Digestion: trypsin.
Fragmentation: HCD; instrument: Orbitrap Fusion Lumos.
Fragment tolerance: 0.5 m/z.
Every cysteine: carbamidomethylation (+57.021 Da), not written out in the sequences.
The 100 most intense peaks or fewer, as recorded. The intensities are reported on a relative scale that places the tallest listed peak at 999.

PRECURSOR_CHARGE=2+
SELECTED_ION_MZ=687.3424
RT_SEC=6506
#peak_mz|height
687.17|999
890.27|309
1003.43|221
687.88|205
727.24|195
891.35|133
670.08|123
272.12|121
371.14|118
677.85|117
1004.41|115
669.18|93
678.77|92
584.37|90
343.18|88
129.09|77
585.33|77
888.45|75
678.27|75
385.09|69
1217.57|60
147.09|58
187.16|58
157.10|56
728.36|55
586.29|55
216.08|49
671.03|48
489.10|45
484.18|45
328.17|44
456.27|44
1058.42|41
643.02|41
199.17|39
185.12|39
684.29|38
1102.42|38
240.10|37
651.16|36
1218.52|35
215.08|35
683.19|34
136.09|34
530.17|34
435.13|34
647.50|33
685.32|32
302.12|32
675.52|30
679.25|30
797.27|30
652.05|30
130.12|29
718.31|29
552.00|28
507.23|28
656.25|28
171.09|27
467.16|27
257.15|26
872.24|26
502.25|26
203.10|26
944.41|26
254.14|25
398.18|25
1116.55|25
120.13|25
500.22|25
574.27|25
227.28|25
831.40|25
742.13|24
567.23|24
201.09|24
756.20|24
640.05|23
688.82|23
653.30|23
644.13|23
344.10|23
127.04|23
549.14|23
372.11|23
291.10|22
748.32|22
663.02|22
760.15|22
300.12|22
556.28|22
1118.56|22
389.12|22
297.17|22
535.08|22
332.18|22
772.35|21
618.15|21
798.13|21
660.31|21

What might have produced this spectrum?
GVDVLYGYCSLK
How sure: 0.99
Other possibilities: nothing close

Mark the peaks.
imm(Y)	136.09
y1	147.09
b2	157.10
b3-H2O	254.14
b3	272.12
a4	343.18
b4	371.14
b4 M+1	372.11
a5	456.27
b5	484.18
y8 2+	502.25
y4	507.23
y5	670.08
y5 M+1	671.03
prec-H2O 2+	677.85
y6	727.24
y6 M+1	728.36
y7	890.27
y7 M+1	891.35
y8	1003.43
y8 M+1	1004.41
y9	1102.42
y10	1217.57
y10 M+1	1218.52

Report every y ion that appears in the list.
y1, y4, y5, y6, y7, y8, y9 and y10.

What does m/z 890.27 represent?
m/z 890.27: y7, the last 7 residues (YGYCSLK), charge 1+.

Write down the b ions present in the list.
b2, b3, b4 and b5.

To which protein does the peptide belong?
Zinc finger CCCH-type antiviral protein 1-like (Zc3hav1l, Q8BFR1), residues 179 to 190.